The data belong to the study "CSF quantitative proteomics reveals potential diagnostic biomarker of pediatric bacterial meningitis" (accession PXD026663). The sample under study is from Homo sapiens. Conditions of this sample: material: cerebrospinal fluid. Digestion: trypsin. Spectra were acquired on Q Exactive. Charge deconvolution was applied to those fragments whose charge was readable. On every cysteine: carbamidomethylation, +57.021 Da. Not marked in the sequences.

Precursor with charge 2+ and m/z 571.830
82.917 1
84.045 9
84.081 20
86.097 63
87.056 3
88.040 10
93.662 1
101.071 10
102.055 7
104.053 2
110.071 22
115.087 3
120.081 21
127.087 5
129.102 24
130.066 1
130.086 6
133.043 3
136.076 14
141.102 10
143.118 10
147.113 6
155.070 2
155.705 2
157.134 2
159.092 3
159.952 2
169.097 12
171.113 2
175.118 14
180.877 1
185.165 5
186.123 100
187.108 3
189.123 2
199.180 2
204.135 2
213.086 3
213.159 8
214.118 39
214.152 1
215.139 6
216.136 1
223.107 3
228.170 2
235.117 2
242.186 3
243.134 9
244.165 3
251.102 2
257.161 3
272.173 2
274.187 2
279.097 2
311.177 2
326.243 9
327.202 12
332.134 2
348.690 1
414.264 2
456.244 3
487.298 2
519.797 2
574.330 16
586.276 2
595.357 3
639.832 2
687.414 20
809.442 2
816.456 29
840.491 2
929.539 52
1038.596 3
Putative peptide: NVLELSNVVR
Match confidence: 99%
PTMs: none
Molecular formula: C49H87N15O16
Calculated monoisotopic mass: 1141.6455 Da
Share of listed intensity explained: 61%
Backbone bonds with an ion: 7 of 9
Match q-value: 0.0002
Source protein: Receptor-type tyrosine-protein phosphatase F (PTPRF, P10586)
Observed mass: 1141.645 Da
Order not fixed by the main ion series: N1-V2, N7-V8
Marked peaks:
  84.045 immonium E-H2O
  86.097 immonium L/I
  87.056 a(1)
  102.055 immonium E
  175.118 y(1)
  185.165 internal VL-CO
  186.123 a(2)
  213.159 internal VL
  214.118 b(2)
  215.139 internal LE-CO
  243.134 internal LE
  257.161 y(2)-NH3
  274.187 y(2)
  327.202 b(3)
  456.244 b(4)
  487.298 y(4)
  574.330 y(5)
  687.414 y(6)
  816.456 y(7)
  929.539 y(8)